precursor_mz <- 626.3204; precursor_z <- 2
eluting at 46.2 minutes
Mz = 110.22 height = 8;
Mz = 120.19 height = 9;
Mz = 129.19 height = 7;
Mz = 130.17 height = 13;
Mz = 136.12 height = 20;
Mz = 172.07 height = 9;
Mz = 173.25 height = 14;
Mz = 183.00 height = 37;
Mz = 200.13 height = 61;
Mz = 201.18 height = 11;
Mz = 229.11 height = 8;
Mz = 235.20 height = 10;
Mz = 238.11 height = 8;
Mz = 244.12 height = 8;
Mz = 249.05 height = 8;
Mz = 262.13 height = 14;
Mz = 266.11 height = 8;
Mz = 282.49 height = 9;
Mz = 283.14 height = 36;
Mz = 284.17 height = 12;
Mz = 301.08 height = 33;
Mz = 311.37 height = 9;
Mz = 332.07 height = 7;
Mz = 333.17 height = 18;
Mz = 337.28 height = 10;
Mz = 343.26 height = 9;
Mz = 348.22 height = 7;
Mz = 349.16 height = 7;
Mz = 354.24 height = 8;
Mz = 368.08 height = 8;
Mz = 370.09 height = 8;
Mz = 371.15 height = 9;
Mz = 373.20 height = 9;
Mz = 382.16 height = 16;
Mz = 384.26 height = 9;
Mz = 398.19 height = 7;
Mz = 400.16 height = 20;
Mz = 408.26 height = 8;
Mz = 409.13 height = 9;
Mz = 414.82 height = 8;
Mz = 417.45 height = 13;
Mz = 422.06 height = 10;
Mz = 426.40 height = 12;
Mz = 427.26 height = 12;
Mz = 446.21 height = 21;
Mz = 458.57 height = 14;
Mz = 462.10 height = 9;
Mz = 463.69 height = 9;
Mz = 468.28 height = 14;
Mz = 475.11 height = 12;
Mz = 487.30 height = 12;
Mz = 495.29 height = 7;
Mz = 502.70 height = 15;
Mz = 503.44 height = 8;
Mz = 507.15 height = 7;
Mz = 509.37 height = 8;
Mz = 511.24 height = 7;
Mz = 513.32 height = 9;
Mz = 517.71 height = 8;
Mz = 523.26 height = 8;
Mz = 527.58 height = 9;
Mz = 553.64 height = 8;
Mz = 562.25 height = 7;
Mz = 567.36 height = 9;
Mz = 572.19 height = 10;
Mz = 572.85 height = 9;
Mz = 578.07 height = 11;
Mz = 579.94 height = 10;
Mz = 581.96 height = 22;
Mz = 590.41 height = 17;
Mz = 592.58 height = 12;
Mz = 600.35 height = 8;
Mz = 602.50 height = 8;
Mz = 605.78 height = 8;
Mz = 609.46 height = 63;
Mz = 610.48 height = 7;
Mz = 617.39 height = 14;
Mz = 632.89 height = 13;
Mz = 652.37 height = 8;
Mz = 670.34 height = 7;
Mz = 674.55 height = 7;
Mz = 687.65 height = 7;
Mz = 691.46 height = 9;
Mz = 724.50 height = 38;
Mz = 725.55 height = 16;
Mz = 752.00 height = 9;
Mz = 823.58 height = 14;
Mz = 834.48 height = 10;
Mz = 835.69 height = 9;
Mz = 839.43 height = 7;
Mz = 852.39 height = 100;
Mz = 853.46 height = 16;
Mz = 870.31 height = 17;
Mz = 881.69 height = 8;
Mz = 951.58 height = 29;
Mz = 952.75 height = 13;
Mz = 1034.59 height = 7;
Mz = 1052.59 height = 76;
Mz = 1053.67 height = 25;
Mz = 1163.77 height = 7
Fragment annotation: 262.13 (y2), 333.17 (y3), 446.21 (y4), 609.46 (y5), 724.50 (y6), 852.39 (y7), 951.58 (y8), 1052.59 (y9), 200.13 (b2), 301.08 (b3), 400.16 (b4), 244.12 (y2-H2O), 1034.59 (y9-H2O), 183.00 (b2-NH3), 283.14 (b3-H2O), 382.16 (b4-H2O), 511.24 (b5-NH3), 172.07 (a2), 617.39 (p-H2O^2+), 136.12 (immonium Y), 610.48 (y5 isotope), 725.55 (y6 isotope), 853.46 (y7 isotope), 952.75 (y8 isotope), 1053.67 (y9 isotope)
Likeliest peptide: AQTVQDYLASR (almost certain)
Modifications: none
Molecular formula: C53H86N16O19
Monoisotopic mass: 1250.6255 Da
Share of listed intensity explained: 49%
Bonds covered: 8 of 10
Protein: Peptidoglycan-associated lipoprotein (pal, A0AAX3WF52)
Location: 117-127
Species: Methylorubrum extorquens
Order not fixed by the main ion series: A1-Q2, S10-R11

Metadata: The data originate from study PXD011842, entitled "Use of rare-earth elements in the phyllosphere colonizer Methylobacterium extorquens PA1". Origin (species): Methylorubrum extorquens PA1. The enzyme used for digestion was trypsin. MS2 spectra: HCD, acquired on Orbitrap Fusion. Fragment masses are of low resolution, good to about 0.5 m/z.